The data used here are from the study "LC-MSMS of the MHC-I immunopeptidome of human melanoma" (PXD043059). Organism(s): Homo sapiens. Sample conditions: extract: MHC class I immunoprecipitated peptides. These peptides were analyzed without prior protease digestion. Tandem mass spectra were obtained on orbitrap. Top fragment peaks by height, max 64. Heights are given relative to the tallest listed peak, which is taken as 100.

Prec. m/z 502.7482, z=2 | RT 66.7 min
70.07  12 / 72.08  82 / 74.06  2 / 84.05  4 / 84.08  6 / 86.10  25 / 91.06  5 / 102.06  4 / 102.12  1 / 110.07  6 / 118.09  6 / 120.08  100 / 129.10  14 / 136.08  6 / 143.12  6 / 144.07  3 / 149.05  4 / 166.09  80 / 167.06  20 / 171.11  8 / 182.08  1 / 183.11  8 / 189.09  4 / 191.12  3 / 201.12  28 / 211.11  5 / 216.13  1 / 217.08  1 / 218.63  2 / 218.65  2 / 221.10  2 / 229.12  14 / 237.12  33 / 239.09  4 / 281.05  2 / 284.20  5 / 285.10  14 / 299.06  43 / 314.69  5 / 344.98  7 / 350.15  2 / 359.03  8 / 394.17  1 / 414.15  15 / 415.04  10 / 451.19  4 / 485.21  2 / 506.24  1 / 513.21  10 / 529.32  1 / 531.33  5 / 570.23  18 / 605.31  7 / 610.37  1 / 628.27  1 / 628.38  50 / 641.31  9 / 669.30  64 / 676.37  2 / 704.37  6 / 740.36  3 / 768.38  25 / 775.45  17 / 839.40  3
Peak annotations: 120.08 (F immonium); 72.08 (V immonium); 166.09 (y1); 669.30 (b6); 237.12 (y2); 201.12 (internal-EV-CO); 768.38 (b7); 570.23 (b5); 414.15 (b3); 229.12 (internal-EV); 285.10 (b2); 513.21 (b4); 641.31 (a6); 171.11 (internal-VA); 605.31 (b6-CH4SO); 110.07 (H immonium); 143.12 (internal-VA-CO); 704.37 (b7-CH4SO); 211.11 (internal-EV-H2O); 84.05 (E-H2O immonium); 102.06 (E immonium); 839.40 (b8); 221.10 (b2-CH4SO); 350.15 (b3-CH4SO); 506.24 (b5-CH4SO)
Rank 1: M(ox)HEVGVVAF (confident, 99%)
Elemental formula: C45H69N11O13S; Calculated mass: 1003.4797 Da; Bond coverage: 7 of 8; Precursor neutral mass: 1003.482 Da; Order taken from the database: M1-H2